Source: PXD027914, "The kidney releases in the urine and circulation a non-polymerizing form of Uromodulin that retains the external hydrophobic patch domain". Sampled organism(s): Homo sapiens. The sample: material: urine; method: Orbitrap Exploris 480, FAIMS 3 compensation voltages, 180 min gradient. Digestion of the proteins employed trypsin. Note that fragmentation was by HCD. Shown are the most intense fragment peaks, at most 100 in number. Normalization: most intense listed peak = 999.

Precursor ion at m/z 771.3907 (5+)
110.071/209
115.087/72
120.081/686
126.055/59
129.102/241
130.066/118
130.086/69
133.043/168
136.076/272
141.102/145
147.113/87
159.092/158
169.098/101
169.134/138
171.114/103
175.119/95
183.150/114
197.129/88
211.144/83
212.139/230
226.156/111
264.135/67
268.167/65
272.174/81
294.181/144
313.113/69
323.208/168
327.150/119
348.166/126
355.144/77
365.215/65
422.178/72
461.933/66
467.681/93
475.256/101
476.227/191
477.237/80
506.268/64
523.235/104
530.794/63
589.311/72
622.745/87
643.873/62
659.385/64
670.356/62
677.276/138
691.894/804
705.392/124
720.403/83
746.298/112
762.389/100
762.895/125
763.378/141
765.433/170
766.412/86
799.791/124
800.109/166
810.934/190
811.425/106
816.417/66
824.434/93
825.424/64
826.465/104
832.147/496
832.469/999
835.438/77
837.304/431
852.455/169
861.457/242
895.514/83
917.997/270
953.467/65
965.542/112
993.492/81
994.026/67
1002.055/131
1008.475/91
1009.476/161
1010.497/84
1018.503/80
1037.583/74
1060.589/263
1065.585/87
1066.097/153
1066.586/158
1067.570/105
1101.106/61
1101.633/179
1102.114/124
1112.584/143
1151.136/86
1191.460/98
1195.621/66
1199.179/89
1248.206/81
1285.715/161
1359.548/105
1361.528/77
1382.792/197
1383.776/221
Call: KC(cam)C(cam)VEC(cam)PPC(cam)PAPPVAGPSVFLFPPKPKDTLMISR
Assignment confidence: high, 99%
Calculated monoisotopic mass: 3851.9057 Da
Intensity explained: 36%
Backbone bonds with an ion: 18 of 33
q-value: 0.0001
Protein: Immunoglobulin heavy constant gamma 2 (IGHG2, P01859)
Residues: 101-134
Precursor neutral mass: 3851.917 Da
Fragment ions: Imm-F at 120.08, Imm-C(cam) at 133.04, y1 at 175.12, internal PVA at 268.17, internal PPV at 294.18, internal PPK at 323.21, internal C(cam)PP at 355.14, b7++ at 467.68, y4 at 506.27, internal PPC(cam)PA at 523.24, y9++ at 530.79, y17+++ at 659.39, b5 at 677.28, y12++ at 691.89, y6 at 720.40, y13++ at 765.43, y22+++ at 799.79, y23+++ at 832.15, y7 at 835.44, b6 at 837.30, y15++ at 895.51, y9 at 1060.59, y19++ at 1065.59, y20++ at 1101.11, b9 at 1191.46, y22++ at 1199.18, y11 at 1285.72, b11 at 1359.55, y12 at 1382.79